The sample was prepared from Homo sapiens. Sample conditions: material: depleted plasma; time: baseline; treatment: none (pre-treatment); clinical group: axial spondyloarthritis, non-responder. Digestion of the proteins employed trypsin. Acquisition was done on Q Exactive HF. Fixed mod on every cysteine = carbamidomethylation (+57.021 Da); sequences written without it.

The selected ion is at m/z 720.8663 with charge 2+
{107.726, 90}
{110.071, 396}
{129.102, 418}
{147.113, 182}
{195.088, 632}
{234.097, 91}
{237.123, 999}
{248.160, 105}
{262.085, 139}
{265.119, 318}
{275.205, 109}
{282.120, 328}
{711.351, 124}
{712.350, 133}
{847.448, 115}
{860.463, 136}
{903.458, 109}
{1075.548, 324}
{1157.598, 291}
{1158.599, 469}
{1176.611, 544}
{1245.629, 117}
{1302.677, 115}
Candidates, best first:
- TYTSQEDLVEKK (90%)
Monoisotopic mass: 1439.7144 Da
Error: +2.5 ppm
Share of listed intensity explained: 58%
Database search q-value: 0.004
Protein match: Complement factor I (CFI, P05156)
Position in protein: 21-32
Organism: Homo sapiens
Precursor neutral mass: 1439.718 Da
Order not fixed by the main ion series: T1-Y2, S4-Q5, E6-E10
Assignments:
129.102  y1-H2O
147.113  y1
237.123  a2
265.119  b2
275.205  y2
712.350  p-NH3²⁺
860.463  y7
1075.548  y9
1158.599  y10-H2O
1176.611  y10